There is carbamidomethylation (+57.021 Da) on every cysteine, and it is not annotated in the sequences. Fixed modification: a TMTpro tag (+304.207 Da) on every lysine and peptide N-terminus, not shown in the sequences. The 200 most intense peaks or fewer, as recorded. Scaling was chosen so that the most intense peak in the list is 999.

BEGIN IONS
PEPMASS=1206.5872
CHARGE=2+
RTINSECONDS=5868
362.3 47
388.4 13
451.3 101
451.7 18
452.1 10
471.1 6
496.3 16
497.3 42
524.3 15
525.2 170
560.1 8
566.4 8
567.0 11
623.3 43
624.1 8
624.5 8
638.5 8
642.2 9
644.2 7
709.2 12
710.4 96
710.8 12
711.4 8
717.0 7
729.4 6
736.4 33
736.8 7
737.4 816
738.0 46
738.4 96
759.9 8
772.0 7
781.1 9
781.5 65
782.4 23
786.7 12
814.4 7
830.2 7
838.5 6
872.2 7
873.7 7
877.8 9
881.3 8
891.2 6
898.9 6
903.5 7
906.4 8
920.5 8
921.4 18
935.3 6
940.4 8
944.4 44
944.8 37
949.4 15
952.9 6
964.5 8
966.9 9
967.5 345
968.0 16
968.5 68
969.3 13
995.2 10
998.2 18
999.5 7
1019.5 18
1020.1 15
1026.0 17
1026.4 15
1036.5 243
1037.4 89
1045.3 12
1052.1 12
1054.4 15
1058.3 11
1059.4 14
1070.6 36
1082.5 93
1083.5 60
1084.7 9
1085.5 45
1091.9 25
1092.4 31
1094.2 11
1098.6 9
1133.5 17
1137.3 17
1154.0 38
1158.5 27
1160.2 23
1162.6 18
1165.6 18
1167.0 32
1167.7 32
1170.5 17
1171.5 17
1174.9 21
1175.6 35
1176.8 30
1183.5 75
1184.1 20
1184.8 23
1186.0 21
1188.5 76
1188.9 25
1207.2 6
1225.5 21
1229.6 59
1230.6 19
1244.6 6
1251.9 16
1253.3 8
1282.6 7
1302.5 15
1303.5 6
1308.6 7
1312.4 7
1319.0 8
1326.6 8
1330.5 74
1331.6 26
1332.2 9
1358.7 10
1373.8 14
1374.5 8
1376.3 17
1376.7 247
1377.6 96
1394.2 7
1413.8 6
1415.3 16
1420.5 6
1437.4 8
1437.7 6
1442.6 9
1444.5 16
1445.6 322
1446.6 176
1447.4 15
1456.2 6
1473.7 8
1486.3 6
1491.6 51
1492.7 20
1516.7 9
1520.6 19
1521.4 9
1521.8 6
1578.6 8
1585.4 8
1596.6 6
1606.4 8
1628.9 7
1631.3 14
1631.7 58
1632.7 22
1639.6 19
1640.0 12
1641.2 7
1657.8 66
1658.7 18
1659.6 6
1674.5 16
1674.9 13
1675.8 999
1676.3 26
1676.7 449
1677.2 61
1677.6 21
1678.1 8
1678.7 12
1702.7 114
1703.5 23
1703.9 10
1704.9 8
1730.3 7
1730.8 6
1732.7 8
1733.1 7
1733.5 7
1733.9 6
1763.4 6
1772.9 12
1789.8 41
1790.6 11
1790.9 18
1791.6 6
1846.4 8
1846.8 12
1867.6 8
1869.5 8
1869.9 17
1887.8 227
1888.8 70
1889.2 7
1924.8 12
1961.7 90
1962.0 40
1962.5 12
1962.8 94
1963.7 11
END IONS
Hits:
* GYPDPSDFFDWASGDK	0.99
Chemical formula: C99[13C]14H156N20[15N]4O34 | Error: +1.3 ppm | Bond coverage: 12 of 15 | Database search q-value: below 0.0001 | Protein: Transcriptional regulator, PadR family (KY5_5407c, A0A291QG53) | Residues: 143-158 | Neutral mass: 2411.160 Da
Peak annotations: [(1675.8, "y12"), (737.4, "b4"), (967.5, "y6"), (1445.6, "b10"), (1376.7, "y9"), (1036.5, "b7"), (1887.8, "y14"), (1446.6, "b10 M+1"), (525.2, "b2"), (1702.7, "b12"), (451.3, "y1"), (710.4, "y4"), (1377.6, "y9 M+1"), (1082.5, "y7"), (1961.7, "b15"), (1037.4, "b7 M+1"), (1183.5, "b8"), (1330.5, "b9"), (1888.8, "y14 M+1"), (1657.8, "y12-H2O"), (781.5, "y5"), (1083.5, "y7 M+1"), (1229.6, "y8"), (1631.7, "b11"), (1491.6, "y10"), (362.3, "b1"), (944.4, "y14++"), (623.3, "y3"), (497.3, "a2"), (1789.8, "b13"), (1331.6, "b9 M+1"), (1703.5, "b12 M+1"), (782.4, "y5 M+1"), (1632.7, "b11 M+1"), (1492.7, "y10 M+1"), (1230.6, "y8 M+1"), (1790.6, "b13 M+1")]

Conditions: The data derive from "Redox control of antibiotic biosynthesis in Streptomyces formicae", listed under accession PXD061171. Biological source: Streptomyces formicae. The sample: material: whole-cell biomass; medium: SFM agar; time: 5 days growth. Digested with trypsin. Mass spectrometer: Orbitrap Eclipse. Fragmentation method: CID. Low-resolution MS/MS; allow 0.5 m/z on fragment masses.